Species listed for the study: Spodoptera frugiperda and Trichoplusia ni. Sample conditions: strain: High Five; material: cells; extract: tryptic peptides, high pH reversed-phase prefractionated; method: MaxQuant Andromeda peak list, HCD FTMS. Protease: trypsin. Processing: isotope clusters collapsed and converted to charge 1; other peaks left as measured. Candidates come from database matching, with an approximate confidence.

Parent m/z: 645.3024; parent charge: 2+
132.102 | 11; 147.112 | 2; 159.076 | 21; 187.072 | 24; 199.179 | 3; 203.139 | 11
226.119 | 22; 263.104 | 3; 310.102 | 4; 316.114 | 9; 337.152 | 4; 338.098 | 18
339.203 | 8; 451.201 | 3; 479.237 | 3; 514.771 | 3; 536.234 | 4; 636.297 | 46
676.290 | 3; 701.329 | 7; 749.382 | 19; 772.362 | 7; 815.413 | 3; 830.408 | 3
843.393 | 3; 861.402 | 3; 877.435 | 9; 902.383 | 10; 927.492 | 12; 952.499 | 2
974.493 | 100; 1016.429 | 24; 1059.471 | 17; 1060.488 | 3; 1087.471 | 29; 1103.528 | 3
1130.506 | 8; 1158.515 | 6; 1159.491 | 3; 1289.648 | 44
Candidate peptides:
1. DAEPQLPENAAL + a sodium ion in place of a proton (+21.982 Da) (site open) (prob. 0.90)
Protein: Tubulin-specific chaperone A (LOC113493776, A0A7E5VGZ7)
Peak identities:
132.102: y1
159.076: a2
187.072: b2
203.139: y2
226.119: internal PQ
316.114: b3
339.203: internal PQL
636.297: y6
701.329: internal PQLPE[Cation:Na]N
749.382: y7
877.435: y8
902.383: b8
974.493: y9
1016.429: b9
1059.471: a10
1087.471: b10
1103.528: y10
1130.506: a11
1158.515: b11